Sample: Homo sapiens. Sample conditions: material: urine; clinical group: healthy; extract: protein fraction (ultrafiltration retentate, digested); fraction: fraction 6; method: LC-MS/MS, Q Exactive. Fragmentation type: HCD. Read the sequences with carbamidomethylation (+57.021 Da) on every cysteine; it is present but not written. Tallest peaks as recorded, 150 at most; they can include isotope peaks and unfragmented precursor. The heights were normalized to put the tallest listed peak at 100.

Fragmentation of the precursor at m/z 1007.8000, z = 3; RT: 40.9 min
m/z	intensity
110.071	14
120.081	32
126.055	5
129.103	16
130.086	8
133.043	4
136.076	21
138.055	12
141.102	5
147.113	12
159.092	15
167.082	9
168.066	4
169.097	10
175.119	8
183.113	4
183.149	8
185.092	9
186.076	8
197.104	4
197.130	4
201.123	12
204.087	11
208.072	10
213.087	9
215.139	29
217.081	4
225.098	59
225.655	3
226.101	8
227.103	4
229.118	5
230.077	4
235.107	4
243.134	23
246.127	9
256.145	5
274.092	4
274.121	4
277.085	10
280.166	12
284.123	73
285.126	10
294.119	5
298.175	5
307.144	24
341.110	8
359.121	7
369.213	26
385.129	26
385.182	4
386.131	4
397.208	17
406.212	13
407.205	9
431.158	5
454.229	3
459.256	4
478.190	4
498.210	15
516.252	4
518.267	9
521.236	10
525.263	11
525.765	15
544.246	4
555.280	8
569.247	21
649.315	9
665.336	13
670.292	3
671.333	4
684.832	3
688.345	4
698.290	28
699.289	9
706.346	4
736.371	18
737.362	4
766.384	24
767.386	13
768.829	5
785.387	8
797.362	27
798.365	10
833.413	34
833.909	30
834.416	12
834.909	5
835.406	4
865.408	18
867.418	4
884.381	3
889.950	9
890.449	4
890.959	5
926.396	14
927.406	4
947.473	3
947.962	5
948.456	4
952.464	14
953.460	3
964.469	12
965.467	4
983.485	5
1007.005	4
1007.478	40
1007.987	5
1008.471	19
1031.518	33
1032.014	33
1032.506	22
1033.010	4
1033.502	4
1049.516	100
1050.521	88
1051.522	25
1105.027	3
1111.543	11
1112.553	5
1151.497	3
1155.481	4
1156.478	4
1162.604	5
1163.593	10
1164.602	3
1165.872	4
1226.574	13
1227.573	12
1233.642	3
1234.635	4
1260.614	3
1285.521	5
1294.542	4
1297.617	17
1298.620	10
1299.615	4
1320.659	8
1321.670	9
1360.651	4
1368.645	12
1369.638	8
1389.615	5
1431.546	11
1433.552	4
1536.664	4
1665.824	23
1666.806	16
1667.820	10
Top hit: [+42.0106]-AEVENDEMPADLPSLAADFVESKDVCK
Posterior probability: 99%
PTMs: acetylation on the N-terminus | Chemical formula: C128H201N31O49S2 | Theoretical neutral mass: 3020.3631 Da | Intensity explained: 35% | Bonds covered: 15 of 26 | Species: Homo sapiens | Observed mass: 3020.378 Da | Residues the ladder does not order: A1-M8, P9-A10, P13-L15, S22-K23
Fragment matches: 120.08 immonium F | 129.10 y_1-H2O+ | 130.09 y_1-NH3+ | 133.04 immonium C(cam) | 147.11 y_1+ | 280.17 internal LPS-H2O | 284.12 internal PAD | 285.13 internal PAD isotope | 298.18 internal LPS | 307.14 y_2+ | 341.11 internal END-H2O | 359.12 internal END | 369.21 internal PSLA | 397.21 internal PADL | 406.21 y_3+ | 521.24 y_4+ | 555.28 internal PSLAAD | 649.32 y_11++ | 684.83 y_12++ | 736.37 y_6+ | 833.41 y_15++ | 833.91 y_15++ isotope | 834.42 y_15++ 2nd isotope | 865.41 y_7+ | 889.95 y_16++ | 890.45 y_16++ isotope | 890.96 y_16++ 2nd isotope | 947.47 y_17++ | 964.47 y_8+ | 965.47 y_8+ isotope | 1031.52 y_19++ | 1032.01 y_19++ isotope | 1111.54 y_9+ | 1112.55 y_9+ isotope | 1226.57 y_10+ | 1227.57 y_10+ isotope | 1297.62 y_11+ | 1298.62 y_11+ isotope | 1299.62 y_11+ 2nd isotope | 1368.65 y_12+ | 1369.64 y_12+ isotope | 1665.82 y_15+